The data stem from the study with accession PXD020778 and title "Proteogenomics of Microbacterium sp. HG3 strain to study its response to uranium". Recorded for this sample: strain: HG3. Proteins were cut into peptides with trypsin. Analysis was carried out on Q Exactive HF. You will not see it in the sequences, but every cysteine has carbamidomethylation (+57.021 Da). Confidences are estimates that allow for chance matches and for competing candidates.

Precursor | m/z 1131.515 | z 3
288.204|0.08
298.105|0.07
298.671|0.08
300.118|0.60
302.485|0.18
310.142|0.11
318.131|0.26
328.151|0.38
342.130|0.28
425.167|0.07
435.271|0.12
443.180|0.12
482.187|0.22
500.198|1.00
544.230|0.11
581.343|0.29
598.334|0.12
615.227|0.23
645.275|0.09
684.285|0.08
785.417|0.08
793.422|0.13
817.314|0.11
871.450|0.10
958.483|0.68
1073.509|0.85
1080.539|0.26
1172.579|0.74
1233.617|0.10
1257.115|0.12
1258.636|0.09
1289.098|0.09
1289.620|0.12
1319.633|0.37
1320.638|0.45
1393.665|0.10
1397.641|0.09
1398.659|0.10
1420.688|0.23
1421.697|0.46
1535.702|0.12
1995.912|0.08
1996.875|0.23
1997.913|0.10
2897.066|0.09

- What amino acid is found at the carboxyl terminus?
  The residue is arginine (R).

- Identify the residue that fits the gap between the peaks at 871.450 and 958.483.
  The match is serine (S): gap 87.033, residue mass 87.032.

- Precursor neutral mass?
  3391.523 Da, from (m/z − 1.00728) × 3.

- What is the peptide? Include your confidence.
  - TTDPETGDPVLRDPDTM(ox)DTFVDSSWYFLR | 99%

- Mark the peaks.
  * 288.204 = y2
* 435.271 = y3
* 598.334 = y4
* 871.450 = y6
* 958.483 = y7
* 1073.509 = y8
* 1172.579 = y9
* 1319.633 = y10
* 1420.688 = y11
* 1535.702 = y12
* 1995.912 = y16
* 318.131 = b3
* 544.230 = b5
* 645.275 = b6
* 817.314 = b8
* 1397.641 = b13
* 300.118 = b3-H2O
* 684.285 = b7-H2O
* 310.142 = internal-PET-H2O
* 328.151 = internal-PET
* 342.130 = internal-DPE
* 443.180 = internal-TDPE
* 500.198 = internal-PETGD
* 581.343 = internal-PVLRD
* 1320.638 = y10 isotope

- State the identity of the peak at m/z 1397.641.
  m/z 1397.641 corresponds to b13, i.e. the first 13 residues (TTDPETGDPVLRD), charge 1+.

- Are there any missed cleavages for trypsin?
  1, on the C-terminal side of R12.

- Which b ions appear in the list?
  b3, b5, b6, b8 and b13.

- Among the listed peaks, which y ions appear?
  y2, y3, y4, y6, y7, y8, y9, y10, y11, y12 and y16.